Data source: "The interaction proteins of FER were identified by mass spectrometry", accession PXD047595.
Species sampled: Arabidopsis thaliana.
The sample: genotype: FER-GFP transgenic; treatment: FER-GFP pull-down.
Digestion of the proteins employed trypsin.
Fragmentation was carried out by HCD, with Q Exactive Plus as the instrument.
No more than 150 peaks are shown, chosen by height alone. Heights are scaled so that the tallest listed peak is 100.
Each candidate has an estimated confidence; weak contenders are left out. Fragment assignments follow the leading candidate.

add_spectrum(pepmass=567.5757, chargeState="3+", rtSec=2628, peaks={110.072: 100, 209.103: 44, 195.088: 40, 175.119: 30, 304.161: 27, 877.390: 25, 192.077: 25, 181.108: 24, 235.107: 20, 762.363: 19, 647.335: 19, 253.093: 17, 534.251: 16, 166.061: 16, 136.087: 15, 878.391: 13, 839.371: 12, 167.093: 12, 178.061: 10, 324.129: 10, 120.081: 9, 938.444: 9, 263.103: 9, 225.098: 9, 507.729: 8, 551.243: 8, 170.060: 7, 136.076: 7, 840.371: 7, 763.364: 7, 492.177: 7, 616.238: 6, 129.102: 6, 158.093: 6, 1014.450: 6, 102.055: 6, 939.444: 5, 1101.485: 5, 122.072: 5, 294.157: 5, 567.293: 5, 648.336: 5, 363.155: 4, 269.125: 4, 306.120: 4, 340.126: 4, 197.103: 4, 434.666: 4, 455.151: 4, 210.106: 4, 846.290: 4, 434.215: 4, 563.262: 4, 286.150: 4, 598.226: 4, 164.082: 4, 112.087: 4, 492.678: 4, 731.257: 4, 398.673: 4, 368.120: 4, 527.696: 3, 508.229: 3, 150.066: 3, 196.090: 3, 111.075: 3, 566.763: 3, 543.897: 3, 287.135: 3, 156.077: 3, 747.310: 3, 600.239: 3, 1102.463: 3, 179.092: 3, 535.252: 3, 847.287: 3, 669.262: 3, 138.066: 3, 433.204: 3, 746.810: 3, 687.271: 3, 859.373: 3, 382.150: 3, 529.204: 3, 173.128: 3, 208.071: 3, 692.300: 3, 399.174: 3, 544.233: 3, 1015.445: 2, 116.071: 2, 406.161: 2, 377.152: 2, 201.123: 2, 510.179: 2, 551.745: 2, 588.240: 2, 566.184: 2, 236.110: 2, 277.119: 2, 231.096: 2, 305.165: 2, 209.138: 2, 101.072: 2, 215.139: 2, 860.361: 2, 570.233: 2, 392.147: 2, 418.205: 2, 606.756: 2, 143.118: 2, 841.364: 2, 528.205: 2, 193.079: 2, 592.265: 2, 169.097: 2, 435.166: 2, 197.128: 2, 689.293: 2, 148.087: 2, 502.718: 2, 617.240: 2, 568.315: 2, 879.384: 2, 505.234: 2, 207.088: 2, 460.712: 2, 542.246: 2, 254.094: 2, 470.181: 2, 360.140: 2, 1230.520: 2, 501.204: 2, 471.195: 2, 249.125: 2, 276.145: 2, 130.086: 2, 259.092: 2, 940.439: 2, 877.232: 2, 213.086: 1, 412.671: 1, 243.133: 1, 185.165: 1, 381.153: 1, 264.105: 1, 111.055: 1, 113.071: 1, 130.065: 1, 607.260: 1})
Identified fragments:
102.06 → immonium E
110.07 → immonium H
111.08 → immonium H 13C
112.09 → immonium R-17
120.08 → immonium F
158.09 → y_1-17
175.12 → y_1
181.11 → a_2
197.10 → internal-SH-28
197.13 → internal-IT-18
207.09 → internal-SH-18
209.10 → b_2
210.11 → b_2 13C
213.09 → internal-TE-18
215.14 → internal-IT
225.10 → internal-SH
231.10 → internal-TE
235.11 → internal-DF-28
236.11 → internal-DF-28 13C
249.13 → internal-FE-28
253.09 → internal-HD
254.09 → internal-HD 13C
259.09 → internal-EE
263.10 → internal-DF
264.11 → internal-DF 13C
277.12 → internal-FE
286.15 → y_2-18
287.14 → y_2-17
304.16 → y_2
305.17 → y_2 13C
306.12 → b_3-18
324.13 → b_3
340.13 → internal-SHD
360.14 → internal-TEE
368.12 → internal-HDD
392.15 → internal-DFE
412.67 → b_7^2+
433.20 → y_3
455.15 → internal-SHDD
470.18 → b_8^2+
471.20 → b_4
507.73 → y_8^2+
508.23 → y_8^2+ 13C
527.70 → b_9^2+
529.20 → internal-HDFE
534.25 → y_4
535.25 → y_4 13C
543.90 → y_13^3+
544.23 → y_13^3+ 13C
551.24 → y_9^2+
551.75 → y_9^2+ 13C
600.24 → b_5
606.76 → y_10-18^2+
607.26 → y_10-18^2+ 13C
647.34 → y_5
648.34 → y_5 13C
669.26 → b_6-18
687.27 → b_6
689.29 → y_11^2+
746.81 → y_12^2+
747.31 → y_12^2+ 13C
762.36 → y_6
763.36 → y_6 13C
859.37 → y_7-18
860.36 → y_7-17
877.39 → y_7
878.39 → y_7 13C
1014.45 → y_8
1015.45 → y_8 13C
1101.49 → y_9
1230.52 → y_10
Peptide: AHDFESHDDITEER (prob. 99%)
Elemental formula: C70H101N21O29 | Calculated monoisotopic mass: 1699.7074 Da | Precursor mass error: -1.3 ppm | Intensity explained: 62% | Bonds covered: 13 of 13 | Order taken from the database: none